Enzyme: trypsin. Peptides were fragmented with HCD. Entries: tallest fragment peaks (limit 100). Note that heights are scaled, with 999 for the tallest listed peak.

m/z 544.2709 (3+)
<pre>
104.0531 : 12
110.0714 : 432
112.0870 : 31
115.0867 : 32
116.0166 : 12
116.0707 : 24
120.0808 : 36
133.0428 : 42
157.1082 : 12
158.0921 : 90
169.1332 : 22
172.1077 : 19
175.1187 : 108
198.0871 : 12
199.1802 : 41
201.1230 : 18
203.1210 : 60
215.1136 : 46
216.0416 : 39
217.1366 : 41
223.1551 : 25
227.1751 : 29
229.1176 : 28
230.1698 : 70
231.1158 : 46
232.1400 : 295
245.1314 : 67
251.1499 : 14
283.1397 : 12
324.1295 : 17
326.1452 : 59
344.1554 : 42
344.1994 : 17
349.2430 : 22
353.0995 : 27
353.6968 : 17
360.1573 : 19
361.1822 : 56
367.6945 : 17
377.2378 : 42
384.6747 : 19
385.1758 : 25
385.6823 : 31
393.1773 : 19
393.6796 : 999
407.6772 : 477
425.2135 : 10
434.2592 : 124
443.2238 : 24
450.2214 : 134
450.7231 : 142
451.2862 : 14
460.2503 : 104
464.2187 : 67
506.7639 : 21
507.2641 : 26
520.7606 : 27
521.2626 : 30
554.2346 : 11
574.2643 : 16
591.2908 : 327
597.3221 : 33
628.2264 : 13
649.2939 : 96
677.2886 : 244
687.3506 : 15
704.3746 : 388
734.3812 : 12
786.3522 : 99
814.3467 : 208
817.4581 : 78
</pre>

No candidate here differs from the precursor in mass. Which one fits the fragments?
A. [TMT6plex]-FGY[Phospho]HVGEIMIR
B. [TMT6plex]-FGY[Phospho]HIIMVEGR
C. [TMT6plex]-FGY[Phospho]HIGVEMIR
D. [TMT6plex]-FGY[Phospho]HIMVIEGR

Result: B, [TMT6plex]-FGY[Phospho]HIIMVEGR. The counts of b and y ions that match are 7 for A, 14 for B, 9 for C and 11 for D.

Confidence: 0.99
Fragment ions: y1 +R 175.1187 | y2 +G 232.1400 | y3 +E 361.1822 | y4 +V 460.2503 | y5 +M 591.2908 | y6 +I 704.3746 | y7 +I 817.4581 | b1 +[TMT6plex]-F 377.2378 | b2 +G 434.2592 | b3 +Y[Phospho] 677.2886 | b4 +H 814.3467 | b4^2 407.6772 | b5^2 +I 464.2187 | b6^2 +I 520.7606 | y1-H2O 157.1082 | y1-NH3 158.0921 | y2-NH3 215.1136 | y3-NH3 344.1554 | y4-NH3 443.2238 | y5-NH3 574.2643 | y6-NH3 687.3506 | a1 349.2430 | a3 649.2939 | a4 786.3522 | int II-CO 199.1802 | int VE-CO 201.1230 | int MV-CO 203.1210 | int IM-CO 217.1366 | int HI-CO 223.1551 | int II 227.1751 | int VE 229.1176 | int MV 231.1158 | int IM 245.1314 | int HI 251.1499 | int IMV 344.1994 | int MVE 360.1573 | M immonium 104.0531 | H immonium 110.0714 | R-NH3 immonium 112.0870 | F immonium 120.0808 | Y(ph) immonium 216.0416 | intact tag 230.1698 | b6^2 iso1 521.2626